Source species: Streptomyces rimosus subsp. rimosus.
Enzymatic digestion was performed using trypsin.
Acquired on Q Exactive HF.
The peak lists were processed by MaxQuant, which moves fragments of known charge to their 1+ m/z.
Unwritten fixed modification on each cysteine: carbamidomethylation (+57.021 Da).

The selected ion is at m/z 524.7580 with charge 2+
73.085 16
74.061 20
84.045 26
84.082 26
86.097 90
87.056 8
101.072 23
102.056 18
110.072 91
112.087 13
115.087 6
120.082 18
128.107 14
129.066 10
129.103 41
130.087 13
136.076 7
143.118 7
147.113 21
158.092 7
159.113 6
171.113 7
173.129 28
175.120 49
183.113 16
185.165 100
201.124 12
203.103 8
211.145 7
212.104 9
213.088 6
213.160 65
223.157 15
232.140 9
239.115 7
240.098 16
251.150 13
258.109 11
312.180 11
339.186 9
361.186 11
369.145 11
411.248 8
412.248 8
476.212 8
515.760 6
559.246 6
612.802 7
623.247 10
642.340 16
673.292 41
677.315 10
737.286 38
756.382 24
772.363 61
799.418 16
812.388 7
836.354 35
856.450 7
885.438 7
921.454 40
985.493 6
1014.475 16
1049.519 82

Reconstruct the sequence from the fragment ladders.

The precursor m/z of 524.7580 at charge 2+ translates to a neutral mass of 1047.501 Da.

y series read C-terminus first; origin at water plus a proton (19.018):
y1 175.120: +156.102 = R
y2 232.140: +57.020 = G
y3 361.186: +129.046 = E
y4 476.212: +115.026 = D
y5 623.247: +147.035 = M(+15.99)
y6 737.286: +114.039 = N
y7 836.354: +99.068 = V
From the end of the y ladder to the whole peptide (MH+): 212.15 = possibly L/I + V (order not shown)

That gives (212.15 Da)VNM(ox)DEGR; these steps do not settle the rest.

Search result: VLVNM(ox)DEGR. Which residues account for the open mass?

VL weighs 212.152, for the gap of 212.15.
The whole peptide comes to 1047.502 Da, against 1047.501 measured.

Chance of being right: 0.99
Peak annotations:
| m/z | ion |
|---|---|
| 84.045 | Imm-E-H2O |
| 86.097 | Imm-L/I |
| 87.056 | Imm-N |
| 102.056 | Imm-E |
| 112.087 | Imm-R-NH3 |
| 158.092 | y_1-NH3 |
| 175.120 | y_1 |
| 185.165 | a_2 |
| 213.160 | b_2 |
| 232.140 | y_2 |
| 361.186 | y_3 |
| 369.145 | y_6^2 |
| 476.212 | y_4 |
| 515.760 | precursor-H2O^2 |
| 559.246 | y_5-CH4SO |
| 623.247 | y_5 |
| 673.292 | y_6-CH4SO |
| 737.286 | y_6 |
| 772.363 | y_7-CH4SO |
| 836.354 | y_7 |
| 885.438 | y_8-CH4SO |